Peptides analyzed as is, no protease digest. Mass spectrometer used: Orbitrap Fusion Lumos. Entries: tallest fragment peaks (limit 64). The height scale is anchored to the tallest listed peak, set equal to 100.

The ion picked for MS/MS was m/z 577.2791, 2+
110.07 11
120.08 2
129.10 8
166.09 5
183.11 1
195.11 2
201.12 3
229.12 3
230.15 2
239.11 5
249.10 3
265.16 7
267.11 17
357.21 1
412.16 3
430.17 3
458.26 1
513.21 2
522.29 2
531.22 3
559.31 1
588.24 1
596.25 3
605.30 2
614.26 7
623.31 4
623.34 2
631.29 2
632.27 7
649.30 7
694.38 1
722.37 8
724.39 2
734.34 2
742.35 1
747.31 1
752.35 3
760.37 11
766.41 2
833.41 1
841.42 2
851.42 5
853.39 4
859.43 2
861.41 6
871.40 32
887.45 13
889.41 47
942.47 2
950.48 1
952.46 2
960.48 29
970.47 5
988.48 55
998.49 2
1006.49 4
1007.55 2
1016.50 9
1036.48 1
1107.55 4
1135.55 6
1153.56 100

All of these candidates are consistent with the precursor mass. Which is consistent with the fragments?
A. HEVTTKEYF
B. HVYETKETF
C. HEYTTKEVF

Option C: HEYTTKEVF. The matched b and y ions number 5 for A, 3 for B and 14 for C.

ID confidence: 0.99
Fragment assignments:
166.09: y1
265.16: y2
522.29: y4
623.34: y5
724.39: y6
887.45: y7
1016.50: y8
267.11: b2
430.17: b3
531.22: b4
632.27: b5
760.37: b6
889.41: b7
988.48: b8
998.49: y8-18
249.10: b2-18
412.16: b3-18
513.21: b4-18
614.26: b5-18
742.35: b6-18
871.40: b7-18
970.47: b8-18
239.11: a2
861.41: a7
960.48: a8
1153.56: parent
201.12: int(EV-28)
229.12: int(EV)
230.15: int(TK)
357.21: int(KEV)
458.26: int(TKEV)
110.07: Imm-H
120.08: Imm-F